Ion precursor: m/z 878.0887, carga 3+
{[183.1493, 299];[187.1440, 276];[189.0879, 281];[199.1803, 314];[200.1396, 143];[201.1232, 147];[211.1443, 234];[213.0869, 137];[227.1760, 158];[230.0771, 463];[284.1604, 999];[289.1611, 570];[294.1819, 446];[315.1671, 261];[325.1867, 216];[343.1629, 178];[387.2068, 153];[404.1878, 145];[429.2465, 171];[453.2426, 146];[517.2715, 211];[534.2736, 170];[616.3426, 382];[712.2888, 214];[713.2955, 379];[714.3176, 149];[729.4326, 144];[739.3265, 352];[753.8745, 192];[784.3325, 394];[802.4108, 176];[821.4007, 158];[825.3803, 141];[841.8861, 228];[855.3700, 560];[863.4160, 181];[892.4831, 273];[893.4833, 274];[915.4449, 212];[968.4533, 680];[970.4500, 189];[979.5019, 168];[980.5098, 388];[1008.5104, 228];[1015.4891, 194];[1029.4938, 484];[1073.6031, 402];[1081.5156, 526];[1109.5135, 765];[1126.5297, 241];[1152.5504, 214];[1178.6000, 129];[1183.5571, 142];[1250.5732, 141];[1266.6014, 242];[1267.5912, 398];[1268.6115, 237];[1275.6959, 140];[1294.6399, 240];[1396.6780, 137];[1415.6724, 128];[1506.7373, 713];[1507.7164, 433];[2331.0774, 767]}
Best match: STILC(+57.02)LDWHPN(+0.98)NVLLAAGSC(+57.02)DFK 60% / STILC(+57.02)LDWHPNN(+0.98)VLLAAGSC(+57.02)DFK 35%
Protein: Actin-related protein 2/3 complex subunit (arpc1b, Q7T372)
Location: 143-165
Measured neutral mass: 2631.244 Da
Fragment assignments under the best match:
- b2, 189.0879
- internal-IL-CO, 199.1803
- internal-PN(+0.98), 213.0869
- internal-IL, 227.1760
- internal-N(+0.98)N, 230.0771
- b3-H2O, 284.1604
- y2, 294.1819
- internal-ILC(+57.02), 387.2068
- y6, 713.2955
- y14(2+), 753.8745
- y7, 784.3325
- y8, 855.3700
- y16(2+), 915.4449
- y9, 968.4533
- y18(2+), 1029.4938
- y19(2+), 1109.5135
- b9, 1126.5297
- y12, 1294.6399
- y14, 1506.7373
- y20, 2331.0774

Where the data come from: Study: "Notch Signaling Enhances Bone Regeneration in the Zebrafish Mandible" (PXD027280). organism=Danio rerio. The study asks how Notch signaling affects bone regeneration after mandibular injury in zebrafish, using pharmacological Notch inhibition and conditional transgenic Notch stimulation. Proteomics of the regenerating mandible tissue was used to examine how Notch shapes the metabolic landscape of the callus. Recorded for this sample: material: regenerating mandible tissue. Enzymatic digestion was performed using trypsin. Data were collected on Q Exactive HF. The peak lists were processed by MaxQuant, which moves fragments of known charge to their 1+ m/z.